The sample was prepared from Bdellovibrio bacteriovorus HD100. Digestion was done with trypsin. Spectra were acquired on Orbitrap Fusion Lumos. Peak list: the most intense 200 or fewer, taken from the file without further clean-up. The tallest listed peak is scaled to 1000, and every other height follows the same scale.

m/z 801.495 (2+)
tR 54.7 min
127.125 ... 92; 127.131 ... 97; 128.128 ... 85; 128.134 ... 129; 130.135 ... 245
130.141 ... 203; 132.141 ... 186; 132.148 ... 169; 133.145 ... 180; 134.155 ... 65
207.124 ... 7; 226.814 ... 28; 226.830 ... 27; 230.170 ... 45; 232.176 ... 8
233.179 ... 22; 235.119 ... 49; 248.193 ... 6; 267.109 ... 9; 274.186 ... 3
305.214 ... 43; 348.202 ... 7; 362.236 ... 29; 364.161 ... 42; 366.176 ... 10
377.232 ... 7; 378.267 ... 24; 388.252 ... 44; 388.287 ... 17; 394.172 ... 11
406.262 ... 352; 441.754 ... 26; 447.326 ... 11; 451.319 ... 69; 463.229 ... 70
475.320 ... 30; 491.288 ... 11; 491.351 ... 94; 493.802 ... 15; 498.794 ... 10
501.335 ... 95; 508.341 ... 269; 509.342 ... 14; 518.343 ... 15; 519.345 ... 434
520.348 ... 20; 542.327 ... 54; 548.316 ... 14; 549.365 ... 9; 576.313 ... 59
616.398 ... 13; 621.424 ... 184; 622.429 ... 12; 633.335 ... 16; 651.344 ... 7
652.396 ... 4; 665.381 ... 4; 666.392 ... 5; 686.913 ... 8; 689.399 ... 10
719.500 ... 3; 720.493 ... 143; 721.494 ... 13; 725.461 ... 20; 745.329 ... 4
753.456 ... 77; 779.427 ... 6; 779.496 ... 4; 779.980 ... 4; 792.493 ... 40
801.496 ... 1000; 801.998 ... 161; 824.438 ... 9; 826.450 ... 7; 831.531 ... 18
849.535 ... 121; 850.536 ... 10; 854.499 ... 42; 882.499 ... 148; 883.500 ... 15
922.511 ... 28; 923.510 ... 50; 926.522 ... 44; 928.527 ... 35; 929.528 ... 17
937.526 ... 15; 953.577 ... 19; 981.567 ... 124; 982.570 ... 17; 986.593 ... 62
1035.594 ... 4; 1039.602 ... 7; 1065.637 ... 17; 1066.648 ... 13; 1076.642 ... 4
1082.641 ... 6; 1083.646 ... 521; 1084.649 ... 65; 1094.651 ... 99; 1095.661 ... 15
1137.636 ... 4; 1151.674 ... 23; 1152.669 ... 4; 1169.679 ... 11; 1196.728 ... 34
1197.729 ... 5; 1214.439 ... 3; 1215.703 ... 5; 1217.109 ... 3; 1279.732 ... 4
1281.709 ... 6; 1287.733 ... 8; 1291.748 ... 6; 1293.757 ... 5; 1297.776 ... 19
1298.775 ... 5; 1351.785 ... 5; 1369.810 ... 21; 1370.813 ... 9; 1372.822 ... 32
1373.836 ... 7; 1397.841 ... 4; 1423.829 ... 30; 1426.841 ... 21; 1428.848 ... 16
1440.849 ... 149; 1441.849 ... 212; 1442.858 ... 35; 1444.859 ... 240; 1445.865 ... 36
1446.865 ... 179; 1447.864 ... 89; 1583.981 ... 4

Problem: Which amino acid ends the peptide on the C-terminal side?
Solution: Lysine (K).

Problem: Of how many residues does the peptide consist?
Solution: 9 residues.

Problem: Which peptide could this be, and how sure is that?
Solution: (+304.21)-TIPHEVIGK(+304.21)
Estimated confidence: high, 99%

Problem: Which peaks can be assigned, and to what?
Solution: y1 451.319 | y2 508.341 | y3 621.424 | y4 720.493 | y5 849.535 | y6 986.593 | y6++ 493.802 | y7 1083.646 | y7++ 542.327 | y8 1196.728 | b1 406.262 | b2 519.345 | b3 616.398 | b4 753.456 | b4++ 377.232 | b5 882.499 | b5++ 441.754 | b6 981.567 | b6++ 491.288 | b7 1094.651 | b8 1151.674 | y5-H2O 831.531 | y7-H2O 1065.637 | b2-H2O 501.335 | b7-H2O 1076.642 | a1 378.267 | a2 491.351 | a4 725.461 | a5 854.499 | a6 953.577 | precursor-H2O++ 792.493 | precursor++ 801.496 | int. PH-CO 207.124 | int. PH 235.119 | int. HE 267.109 | int. IPH 348.202 | int. PHE 364.161 | int. HEV 366.176 | int. PHEV 463.229 | int. PHEVI 576.313 | int. PHEVIG 633.335 | whole tag 305.214 | reporter ion 127.125 | reporter ion 127.131 | reporter ion 128.128 | reporter ion 128.134 | reporter ion 130.135 | reporter ion 130.141 | reporter ion 132.141 | reporter ion 132.148 | reporter ion 133.145 | reporter ion 134.155 | y2 isotope 509.342 | b2 isotope 520.348 | y3 isotope 622.429 | y4 isotope 721.494 | precursor++ isotope 801.998 | y5 isotope 850.536 | b5 isotope 883.500 | b6 isotope 982.570 | y7-H2O isotope 1066.648 | y7 isotope 1084.649 | b7 isotope 1095.661 | b8 isotope 1152.669 | y8 isotope 1197.729

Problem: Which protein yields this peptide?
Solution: Small ribosomal subunit protein uS5 (rpsE, Q6MJ29), residues 81 to 89.